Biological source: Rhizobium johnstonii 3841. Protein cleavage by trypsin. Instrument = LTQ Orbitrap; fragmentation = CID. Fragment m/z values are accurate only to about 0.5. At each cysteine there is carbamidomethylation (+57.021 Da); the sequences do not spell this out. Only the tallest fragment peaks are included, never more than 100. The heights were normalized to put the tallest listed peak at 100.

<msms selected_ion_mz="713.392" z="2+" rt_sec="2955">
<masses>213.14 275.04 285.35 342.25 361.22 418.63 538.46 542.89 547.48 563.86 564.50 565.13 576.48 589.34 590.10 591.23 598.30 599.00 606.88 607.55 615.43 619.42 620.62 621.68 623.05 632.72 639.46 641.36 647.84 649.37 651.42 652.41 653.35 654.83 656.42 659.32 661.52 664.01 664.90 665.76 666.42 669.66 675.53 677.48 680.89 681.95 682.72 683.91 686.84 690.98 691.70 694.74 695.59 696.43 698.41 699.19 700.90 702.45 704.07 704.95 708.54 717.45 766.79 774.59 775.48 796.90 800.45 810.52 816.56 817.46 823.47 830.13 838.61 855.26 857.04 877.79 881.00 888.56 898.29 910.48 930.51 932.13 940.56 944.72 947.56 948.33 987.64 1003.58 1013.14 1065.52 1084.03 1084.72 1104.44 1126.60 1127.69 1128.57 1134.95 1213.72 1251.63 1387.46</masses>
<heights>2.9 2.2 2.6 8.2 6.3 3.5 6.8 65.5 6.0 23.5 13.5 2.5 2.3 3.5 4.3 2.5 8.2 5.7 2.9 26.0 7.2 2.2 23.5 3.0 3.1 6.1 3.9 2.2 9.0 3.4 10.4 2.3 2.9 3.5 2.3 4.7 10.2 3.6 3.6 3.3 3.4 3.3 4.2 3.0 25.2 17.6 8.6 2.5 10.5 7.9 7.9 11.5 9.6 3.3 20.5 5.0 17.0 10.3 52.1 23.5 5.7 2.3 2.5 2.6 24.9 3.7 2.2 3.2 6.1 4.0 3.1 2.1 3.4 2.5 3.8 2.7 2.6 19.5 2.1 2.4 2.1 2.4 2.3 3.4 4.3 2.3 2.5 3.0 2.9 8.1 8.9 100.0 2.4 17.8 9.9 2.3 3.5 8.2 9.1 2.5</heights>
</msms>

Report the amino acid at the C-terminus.
Arginine (R).

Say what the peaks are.
361.22 [y2+ +WR], 547.48 [y3+ +W], 661.52 [y4+ +N], 775.48 [y5+ +N], 888.56 [y6+ +I], 987.64 [y7+ +V], 1084.72 [y8+ +P], 542.89 [y8++], 1213.72 [y9+ +E], 607.55 [y9++], 213.14 [b2+ +VL], 342.25 [b3+ +E], 538.46 [b5+ +PV], 651.42 [b6+ +I], 1065.52 [b9+ +NNW], 1251.63 [b10+ +W], 704.07 [prec-H2O++], 652.41 [b6+ 13C]

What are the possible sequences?
VLEPVINNWWR
Probability correct: 99%

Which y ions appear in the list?
y2, y3, y4, y5, y6, y7, y8 and y9.

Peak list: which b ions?
b2, b3, b5, b6, b9 and b10.

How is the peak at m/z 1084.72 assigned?
That peak, m/z 1084.72, is y8+: the last 8 residues (PVINNWWR), charge 1+.